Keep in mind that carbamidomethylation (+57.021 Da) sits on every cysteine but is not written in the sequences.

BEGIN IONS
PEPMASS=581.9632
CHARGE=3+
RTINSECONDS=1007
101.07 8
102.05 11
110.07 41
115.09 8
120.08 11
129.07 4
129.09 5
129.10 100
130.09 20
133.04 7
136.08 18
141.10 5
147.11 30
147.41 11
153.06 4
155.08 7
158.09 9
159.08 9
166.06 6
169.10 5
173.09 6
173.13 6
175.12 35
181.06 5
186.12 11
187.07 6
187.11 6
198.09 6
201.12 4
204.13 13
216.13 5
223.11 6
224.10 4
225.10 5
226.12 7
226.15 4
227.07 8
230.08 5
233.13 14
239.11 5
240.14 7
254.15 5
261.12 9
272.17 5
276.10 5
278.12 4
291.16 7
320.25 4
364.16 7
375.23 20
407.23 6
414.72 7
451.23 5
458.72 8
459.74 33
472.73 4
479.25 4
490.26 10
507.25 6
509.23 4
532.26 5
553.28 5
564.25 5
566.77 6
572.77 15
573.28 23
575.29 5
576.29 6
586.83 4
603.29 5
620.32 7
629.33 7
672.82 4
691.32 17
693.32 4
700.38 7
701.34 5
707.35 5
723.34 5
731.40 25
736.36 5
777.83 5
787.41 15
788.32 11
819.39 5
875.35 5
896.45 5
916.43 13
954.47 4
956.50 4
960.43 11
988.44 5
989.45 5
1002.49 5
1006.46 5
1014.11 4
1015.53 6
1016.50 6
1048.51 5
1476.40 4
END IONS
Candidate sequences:
1. GNGFRAKPPGAAEEASGK	0.99
Molecular formula: C74H118N24O25
Precursor mass error: -1.3 ppm
Bond coverage: 8 of 17
Stretches of unproven order: G1-R5, P9-A11, A12-A15
Marked peaks: 102.05 is imm. E; 120.08 is imm. F; 129.10 is y1-H2O+; 130.09 is y1-NH3+; 147.11 is y1+; 173.09 is y4-NH3++; 186.12 is y2-H2O+; 187.11 is y2-NH3+; 204.13 is y2+; 226.12 is PGA internal; 291.16 is y3+; 414.72 is b8++; 458.72 is y10++; 507.25 is y11++; 532.26 is b5+; 576.29 is prec-NH3+++; 603.29 is b6+; 691.32 is y7+; 731.40 is b7+; 916.43 is y10+

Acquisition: Conditions of this sample: run type: standard. Precursors were fragmented using HCD. The peptides are synthetic standards.